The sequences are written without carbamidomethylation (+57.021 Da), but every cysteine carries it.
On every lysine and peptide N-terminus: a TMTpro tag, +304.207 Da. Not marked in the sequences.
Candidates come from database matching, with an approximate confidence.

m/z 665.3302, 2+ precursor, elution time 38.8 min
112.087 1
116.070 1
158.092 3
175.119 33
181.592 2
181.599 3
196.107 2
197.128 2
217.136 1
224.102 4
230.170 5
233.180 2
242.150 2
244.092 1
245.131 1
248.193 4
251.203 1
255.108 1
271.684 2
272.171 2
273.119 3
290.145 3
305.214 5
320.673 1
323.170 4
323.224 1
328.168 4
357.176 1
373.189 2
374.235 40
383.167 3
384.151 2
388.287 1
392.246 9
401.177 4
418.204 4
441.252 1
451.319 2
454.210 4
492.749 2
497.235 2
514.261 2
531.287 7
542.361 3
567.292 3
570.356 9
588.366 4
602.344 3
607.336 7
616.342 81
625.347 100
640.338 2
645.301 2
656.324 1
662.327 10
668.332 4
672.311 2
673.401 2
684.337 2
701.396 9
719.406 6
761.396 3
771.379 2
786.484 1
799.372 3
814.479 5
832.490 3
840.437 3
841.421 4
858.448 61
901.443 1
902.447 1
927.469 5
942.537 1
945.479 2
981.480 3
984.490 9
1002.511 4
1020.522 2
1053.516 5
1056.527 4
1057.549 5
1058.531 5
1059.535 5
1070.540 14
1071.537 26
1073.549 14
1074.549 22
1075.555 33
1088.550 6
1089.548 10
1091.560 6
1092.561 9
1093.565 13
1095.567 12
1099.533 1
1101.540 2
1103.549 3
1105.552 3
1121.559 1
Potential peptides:
* S[+79.9663]PVMLQDR - 99%
Mods: phosphorylation on S1
Molecular formula: C47[13C]7H94N13[15N]2O19PS
Precursor mass error: -1.9 ppm
Matched intensity: 37%
Bond coverage: 7 of 7
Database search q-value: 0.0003
From protein: Transforming, acidic coiled-coil containing protein 2 (Tacc2, E9Q8T1)
Position in protein: 659-666
Taxon: Mus musculus
Neutral mass: 1328.646 Da
Explained peaks:
Imm-R-NH3	112.087
y1-NH3	158.092
y1	175.119
y2-NH3	273.119
y2	290.145
cleaved tag	305.214
PVM internal	328.168
LQD internal	357.176
MLQ internal	373.189
y3-NH3	401.177
y3	418.204
PVML internal	441.252
y4-NH3	514.261
y4	531.287
b3-H3PO4	570.356
precursor-H3PO4++	616.342
a3	640.338
y5-NH3	645.301
precursor-H2O++	656.324
y5	662.327
b3	668.332
PVMLQD internal	684.337
b4-H3PO4	701.396
y6	761.396
a4	771.379
b4	799.372
b5-H3PO4	814.479
y7-H2O	840.437
y7-NH3	841.421
y7	858.448
b6-H3PO4	942.537

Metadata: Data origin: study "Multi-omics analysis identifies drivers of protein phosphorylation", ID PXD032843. The biological material was derived from Mus musculus. Peptides were generated by digestion with trypsin. The experiment used HCD for fragmentation.